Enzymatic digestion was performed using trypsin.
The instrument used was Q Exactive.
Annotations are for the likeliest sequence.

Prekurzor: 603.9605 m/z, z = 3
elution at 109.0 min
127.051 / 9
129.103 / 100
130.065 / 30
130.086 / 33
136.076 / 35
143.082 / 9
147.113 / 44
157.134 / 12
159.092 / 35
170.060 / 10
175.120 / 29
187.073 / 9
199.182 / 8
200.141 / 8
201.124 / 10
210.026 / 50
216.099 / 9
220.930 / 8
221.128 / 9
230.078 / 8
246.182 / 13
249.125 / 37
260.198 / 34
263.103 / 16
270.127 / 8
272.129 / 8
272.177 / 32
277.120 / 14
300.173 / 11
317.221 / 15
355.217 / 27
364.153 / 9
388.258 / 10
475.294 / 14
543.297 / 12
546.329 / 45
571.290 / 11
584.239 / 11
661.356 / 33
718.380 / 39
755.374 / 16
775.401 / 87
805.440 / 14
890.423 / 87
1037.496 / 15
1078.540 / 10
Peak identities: y1 at 147.113, y2 at 246.182, y3 at 317.221, y4 at 388.258, y5 at 475.294, y6 at 546.329, y7 at 661.356, y8 at 718.380, y9 at 775.401, y10 at 890.423, y11 at 1037.496, b2 at 300.173, b5 at 571.290, y1-H2O at 129.103, y1-NH3 at 130.086, b7-H2O at 755.374, a2 at 272.177, a5 at 543.297, int AA at 143.082, int DA at 187.073, int VT at 201.124, int TF-CO at 221.128, int DGG at 230.078, int TF at 249.125, int FD at 263.103, int TFD at 364.153, immonium W at 159.092
Suggested sequence: WLDGVTTFDGGDASAAVK (confident, 99%)
Modified residues: none; Formula: C80H120N20O28; Calculated mass: 1808.8581 Da; Mass error: +0.9 ppm; Matched intensity: 70%; Measured neutral mass: 1808.860 Da